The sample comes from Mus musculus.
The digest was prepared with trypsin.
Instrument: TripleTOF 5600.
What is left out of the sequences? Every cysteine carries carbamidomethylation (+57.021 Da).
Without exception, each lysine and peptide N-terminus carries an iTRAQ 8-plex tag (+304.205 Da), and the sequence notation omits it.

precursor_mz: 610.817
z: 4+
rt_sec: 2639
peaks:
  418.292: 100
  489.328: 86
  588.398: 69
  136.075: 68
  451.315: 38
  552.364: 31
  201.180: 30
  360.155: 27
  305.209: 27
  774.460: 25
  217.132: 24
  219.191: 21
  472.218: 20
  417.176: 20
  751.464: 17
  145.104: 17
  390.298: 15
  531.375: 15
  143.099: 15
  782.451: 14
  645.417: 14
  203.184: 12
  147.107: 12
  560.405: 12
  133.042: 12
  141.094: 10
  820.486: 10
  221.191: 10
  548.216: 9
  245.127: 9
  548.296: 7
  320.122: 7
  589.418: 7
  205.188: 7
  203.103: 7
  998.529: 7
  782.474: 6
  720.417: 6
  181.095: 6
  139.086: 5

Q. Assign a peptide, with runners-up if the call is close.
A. IAVYSCPFDGMITETK
Confidence in the match: 0.99
Competing matches: none

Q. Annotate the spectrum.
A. {"b1": 418.292, "b2": 489.328, "b3": 588.398, "Imm-Y": 136.075, "y1": 451.315, "y2": 552.364, "PFD internal": 360.155, "cleaved tag": 305.209, "PF-CO internal": 217.132, "PFDG internal": 417.176, "b4": 751.464, "a1": 390.298, "y4": 782.451, "a3": 560.405, "Imm-C(cam)": 133.042, "b5-H2O": 820.486, "PFDGM internal": 548.216, "PF internal": 245.127, "FDG internal": 320.122, "b6": 998.529}

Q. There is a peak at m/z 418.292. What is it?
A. The signal at m/z 418.292 is annotated b1: the first residue (I), charge 1+.

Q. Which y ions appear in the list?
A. y1, y2 and y4.

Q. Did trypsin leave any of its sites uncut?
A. Missed cleavages: none.

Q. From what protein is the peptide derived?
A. T-complex protein 1 subunit theta (Cct8, P42932), residues 239 to 254; it is shared, with other genes numbering 1.